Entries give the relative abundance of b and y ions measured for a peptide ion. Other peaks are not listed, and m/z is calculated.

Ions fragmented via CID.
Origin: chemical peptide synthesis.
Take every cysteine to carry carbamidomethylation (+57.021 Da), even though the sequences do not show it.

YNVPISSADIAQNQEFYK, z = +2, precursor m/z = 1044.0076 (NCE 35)
855.920 (1000) [y15++];
1027.484 (390) [y8+];
905.455 (230) [y16++];
1710.833 (180) [y15+];
1500.697 (160) [y13+];
956.447 (150) [y7+];
1501.728 (150) [b14+];
828.389 (120) [y6+];
1255.595 (120) [y10+];
1140.568 (90) [y9+];
1413.664 (90) [y12+];
1060.531 (80) [b10+];
1326.632 (80) [y11+];
1131.568 (60) [b11+];
570.788 (50) [y9++];
587.319 (50) [b5+];
1259.627 (50) [b12+];
457.245 (40) [y3+];
586.287 (40) [y4+];
832.420 (40) [b8+];
947.447 (40) [b9+];
377.182 (30) [b3+];
714.346 (30) [y5+];
674.351 (20) [b6+];
750.852 (20) [y13++];
761.383 (20) [b7+];
1613.781 (20) [y14+];
1630.771 (20) [b15+];
1777.839 (20) [b16+];
1373.670 (10) [b13+]

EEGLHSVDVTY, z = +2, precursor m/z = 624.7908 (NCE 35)
966.453 (1000) [b9+];
534.254 (890) [b10++];
283.129 (800) [y2+];
1067.500 (440) [b10+];
182.081 (130) [y1+];
752.357 (120) [b7+];
867.384 (120) [b8+];
283.632 (100) [b5++];
483.730 (90) [b9++];
566.257 (60) [b5+];
497.224 (50) [y4+];
990.489 (50) [y9+];
316.114 (40) [b3+];
382.197 (40) [y3+];
259.092 (30) [b2+];
596.293 (30) [y5+];
683.325 (30) [y6+];
820.384 (30) [y7+];
653.289 (20) [b6+]

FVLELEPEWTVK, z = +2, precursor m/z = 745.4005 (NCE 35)
759.404 (1000) [y6+];
888.446 (650) [y7+];
1001.530 (480) [y8+];
731.397 (400) [b6+];
1243.657 (240) [y10+];
1130.573 (220) [y9+];
602.355 (200) [b5+];
489.271 (190) [b4+];
1244.620 (110) [b10+];
247.144 (90) [b2+];
347.229 (80) [y3+];
360.228 (70) [b3+];
533.308 (70) [y4+];
1143.572 (70) [b9+];
501.269 (30) [y8++];
1343.688 (30) [b11+];
246.181 (20) [y2+];
444.727 (20) [y7++];
957.493 (20) [b8+];
662.351 (10) [y5+]

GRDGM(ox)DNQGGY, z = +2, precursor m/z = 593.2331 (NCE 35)
890.342 (1000) [b8+];
502.696 (741) [b10++];
762.284 (500) [b7+];
947.364 (407) [b9+];
296.124 (333) [y3+];
538.226 (315) [y5+];
182.081 (278) [y1+];
648.241 (278) [b6+];
239.103 (241) [y2+];
424.183 (204) [y4+];
474.185 (204) [b9++];
533.214 (185) [b5+];
1004.385 (167) [b10+];
653.253 (111) [y6+];
381.645 (74) [b7++];
972.336 (74) [y9+];
214.130 (56) [b2+];
329.157 (56) [b3+];
800.288 (37) [y7+];
857.309 (37) [y8+];
445.675 (19) [b8++]

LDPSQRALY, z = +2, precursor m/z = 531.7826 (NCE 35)
417.727 (1000) [y7++];
441.246 (240) [b8++];
834.447 (100) [y7+];
522.303 (90) [y4+];
261.655 (50) [y4++];
881.484 (50) [b8+];
229.118 (40) [b2+];
182.081 (30) [y1+];
475.241 (30) [y8++];
295.165 (20) [y2+];
768.400 (20) [b7+];
384.704 (10) [b7++];
737.394 (10) [y6+]

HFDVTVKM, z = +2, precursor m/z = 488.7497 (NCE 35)
699.346 (1000) [b6+];
692.365 (280) [y6+];
278.153 (270) [y2+];
285.135 (260) [b2+];
839.433 (200) [y7+];
600.278 (170) [b5+];
827.441 (160) [b7+];
400.162 (130) [b3+];
577.338 (110) [y5+];
377.222 (70) [y3+];
499.230 (70) [b4+];
414.224 (60) [b7++];
150.058 (50) [y1+];
478.269 (50) [y4+]

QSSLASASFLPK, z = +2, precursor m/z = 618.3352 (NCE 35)
749.419 (1000) [y7+];
820.456 (625) [y8+];
244.166 (375) [y2+];
591.350 (375) [y5+];
662.387 (312) [y6+];
1020.572 (250) [y10+];
992.505 (188) [b10+];
357.250 (125) [y3+];
487.251 (125) [b5+];
504.318 (125) [y4+];
933.540 (125) [y9+];
645.320 (62) [b7+]

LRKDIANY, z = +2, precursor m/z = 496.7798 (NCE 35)
697.436 (1000) [b6+];
398.287 (800) [b3+];
406.243 (640) [b7++];
296.124 (320) [y2+];
626.398 (290) [b5+];
182.081 (240) [y1+];
513.314 (220) [b4+];
349.221 (180) [b6++];
723.367 (170) [y6+];
811.478 (150) [b7+];
595.272 (140) [y5+];
480.245 (90) [y4+];
270.192 (70) [b2+];
367.161 (70) [y3+];
362.187 (40) [y6++];
440.238 (20) [y7++]

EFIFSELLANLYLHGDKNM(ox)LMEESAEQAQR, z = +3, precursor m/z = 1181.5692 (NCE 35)
1282.597 (1000) [y22++];
1053.039 (683) [b18++];
1051.983 (633) [y18++];
1395.681 (617) [y24++];
1247.078 (600) [y21++];
1133.515 (533) [y19++];
1164.594 (517) [b10+];
995.441 (483) [y17++];
1503.718 (467) [y26++];
1047.470 (400) [y9+];
789.385 (367) [y7+];
1277.678 (317) [b11+];
1248.619 (300) [b21++];
926.912 (267) [y16++];
702.353 (250) [y6+];
918.428 (250) [y8+];
1339.139 (233) [y23++];
1438.630 (233) [y12+];
996.017 (200) [b17++];
1377.661 (200) [b23++];
979.513 (183) [b8+];
1050.551 (183) [b9+];
866.429 (167) [b7+];
1291.595 (167) [y11+];
1456.696 (150) [b25++];
1552.673 (150) [y13+];
631.316 (133) [y5+];
1684.794 (133) [b29++];
1690.884 (133) [b14+];
502.273 (117) [y4+];
719.819 (117) [y12++];
898.401 (117) [y15++];
1440.741 (117) [b12+];
1553.825 (117) [b13+];
1126.556 (100) [b19++];
1313.140 (100) [b22++];
1577.253 (100) [y27++];
1680.768 (100) [y14+];
1862.932 (100) [b16+];
753.345 (83) [b6+];
776.840 (83) [y13++];
840.888 (83) [y14++];
931.970 (83) [b16++];
1421.177 (83) [b24++];
1585.246 (83) [b27++];
374.215 (67) [y3+];
589.759 (67) [y10++];
874.456 (67) [b15++];
1460.202 (67) [y25++];
390.202 (50) [b3+];
459.717 (50) [y8++];
624.303 (50) [b5+];
1620.765 (50) [b28++];
1633.795 (50) [y28++];
1747.905 (50) [b15+];
1852.816 (50) [y16+];
537.271 (33) [b4+];
646.301 (33) [y11++];
845.946 (33) [b14++];
1795.795 (33) [y15+];
1991.027 (33) [b17+];
1989.875 (17) [y17+]

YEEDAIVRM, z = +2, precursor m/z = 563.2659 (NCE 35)
833.419 (1000) [y7+];
488.740 (640) [b8++];
293.113 (470) [b2+];
405.228 (430) [y3+];
306.159 (340) [y2+];
518.312 (330) [y4+];
704.376 (310) [y6+];
589.349 (200) [y5+];
721.304 (180) [b6+];
422.156 (150) [b3+];
820.372 (150) [b7+];
976.473 (140) [b8+];
608.220 (130) [b5+];
537.183 (120) [b4+];
962.461 (60) [y8+];
481.734 (20) [y8++];
417.213 (10) [y7++]

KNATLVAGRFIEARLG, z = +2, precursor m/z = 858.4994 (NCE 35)
1300.737 (1000) [b12+];
794.452 (818) [y15++];
764.441 (682) [b14++];
416.262 (591) [y4+];
820.983 (500) [b15++];
314.182 (409) [b3+];
755.441 (318) [b8+];
1171.695 (273) [b11+];
415.230 (227) [b4+];
805.457 (227) [y7+];
1301.769 (227) [y12+];
528.314 (182) [b5+];
545.304 (136) [y5+];
698.420 (136) [b7+];
701.912 (136) [y13++];
737.430 (136) [y14++];
627.382 (91) [b6+];
658.388 (91) [y6+];
509.793 (45) [y9++];
594.846 (45) [y11++];
651.388 (45) [y12++];
686.391 (45) [b13++];
1089.616 (45) [y10+]

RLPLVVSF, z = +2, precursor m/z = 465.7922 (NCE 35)
678.466 (1000) [b6+];
253.118 (760) [y2+];
383.253 (700) [b7++];
765.498 (540) [b7+];
579.398 (510) [b5+];
166.086 (370) [y1+];
352.187 (370) [y3+];
339.737 (150) [b6++];
451.255 (60) [y4+];
480.329 (40) [b4+];
661.392 (40) [y6+];
270.192 (30) [b2+];
367.245 (20) [b3+];
564.339 (20) [y5+]

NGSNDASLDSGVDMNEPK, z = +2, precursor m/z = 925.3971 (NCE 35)
1091.467 (1000) [y10+];
1291.583 (900) [y12+];
976.440 (690) [y9+];
1204.551 (540) [y11+];
733.319 (530) [y6+];
889.408 (490) [y8+];
1362.621 (340) [y13+];
1606.629 (340) [b16+];
618.292 (260) [y5+];
874.354 (260) [b9+];
1117.476 (240) [b12+];
1477.647 (190) [y14+];
1232.503 (150) [b13+];
832.387 (110) [y7+];
961.386 (110) [b10+];
1363.543 (110) [b14+];
839.865 (100) [y16++];
488.174 (90) [b5+];
487.251 (80) [y4+];
796.349 (80) [y15++];
868.376 (80) [y17++];
559.211 (60) [b6+];
759.327 (60) [b8+];
373.208 (50) [y3+];
681.814 (50) [y13++];
1591.690 (50) [y15+];
646.243 (40) [b7+];
1018.407 (30) [b11+]

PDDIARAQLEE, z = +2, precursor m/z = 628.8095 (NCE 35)
555.283 (1000) [b10++];
980.516 (430) [b9+];
867.432 (380) [b8+];
816.421 (240) [y7+];
490.762 (170) [b9++];
328.114 (160) [b3+];
434.220 (140) [b8++];
668.336 (140) [b6+];
745.384 (120) [y6+];
441.198 (110) [b4+];
739.373 (100) [b7+];
1109.559 (100) [b10+];
929.505 (90) [y8+];
1044.532 (90) [y9+];
390.187 (60) [y3+];
580.283 (60) [y10++];
589.283 (60) [y5+];
213.087 (50) [b2+];
277.103 (50) [y2+];
512.235 (50) [b5+];
1159.559 (50) [y10+];
408.714 (30) [y7++];
518.246 (30) [y4+];
370.190 (20) [b7++];
522.770 (20) [y9++];
334.672 (10) [b6++]